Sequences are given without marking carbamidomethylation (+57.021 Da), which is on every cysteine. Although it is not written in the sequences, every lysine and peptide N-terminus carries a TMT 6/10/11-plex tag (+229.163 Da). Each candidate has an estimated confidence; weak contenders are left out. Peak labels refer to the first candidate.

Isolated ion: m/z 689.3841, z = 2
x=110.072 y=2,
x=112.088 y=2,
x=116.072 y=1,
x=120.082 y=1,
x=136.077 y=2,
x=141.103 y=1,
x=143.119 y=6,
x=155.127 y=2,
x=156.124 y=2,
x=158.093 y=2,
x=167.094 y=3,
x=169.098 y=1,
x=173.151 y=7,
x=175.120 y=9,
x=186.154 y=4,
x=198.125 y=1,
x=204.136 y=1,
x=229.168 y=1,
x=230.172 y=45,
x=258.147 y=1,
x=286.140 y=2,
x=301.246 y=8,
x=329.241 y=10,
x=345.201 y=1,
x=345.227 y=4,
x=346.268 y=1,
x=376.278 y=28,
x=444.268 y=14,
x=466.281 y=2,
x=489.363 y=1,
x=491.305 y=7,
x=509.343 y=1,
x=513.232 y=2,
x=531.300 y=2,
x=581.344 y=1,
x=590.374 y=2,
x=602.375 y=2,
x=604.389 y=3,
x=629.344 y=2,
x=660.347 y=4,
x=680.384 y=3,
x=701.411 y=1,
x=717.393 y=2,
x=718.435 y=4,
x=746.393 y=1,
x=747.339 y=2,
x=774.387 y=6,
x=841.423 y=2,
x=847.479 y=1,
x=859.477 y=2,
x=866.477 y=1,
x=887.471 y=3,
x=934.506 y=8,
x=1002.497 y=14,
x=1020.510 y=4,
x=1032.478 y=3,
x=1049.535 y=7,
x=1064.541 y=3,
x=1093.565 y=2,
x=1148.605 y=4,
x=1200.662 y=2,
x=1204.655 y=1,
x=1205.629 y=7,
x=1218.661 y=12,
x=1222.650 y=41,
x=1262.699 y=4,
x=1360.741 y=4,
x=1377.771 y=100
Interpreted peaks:
  230.172 tag ion
  301.246 a1
  329.241 b1
  376.278 y1
  444.268 b2
  491.305 y2
  531.300 b3
  604.389 y3
  660.347 b4
  680.384 parent-H2O(2+)
  701.411 y4-NH3
  718.435 y4
  746.393 a5
  774.387 b5
  847.479 y5
  859.477 a6
  887.471 b6
  934.506 y6
  1002.497 b7
  1049.535 y7
  1377.771 parent
Sequences that fit:
* VDSENLDK (99%)
Modifications: only the fixed ones | Theoretical neutral mass: 1376.7553 Da | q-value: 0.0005 | Observed mass: 1376.754 Da

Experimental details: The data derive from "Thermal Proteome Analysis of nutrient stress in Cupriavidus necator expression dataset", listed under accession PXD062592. Organism(s): Cupriavidus necator H16. Sample conditions: strain: H16; material: cells. Cleaved with trypsin. The mass spectrometer was Q Exactive. Multiply charged fragments may be listed at their singly charged m/z, since the data were charge-deconvoluted.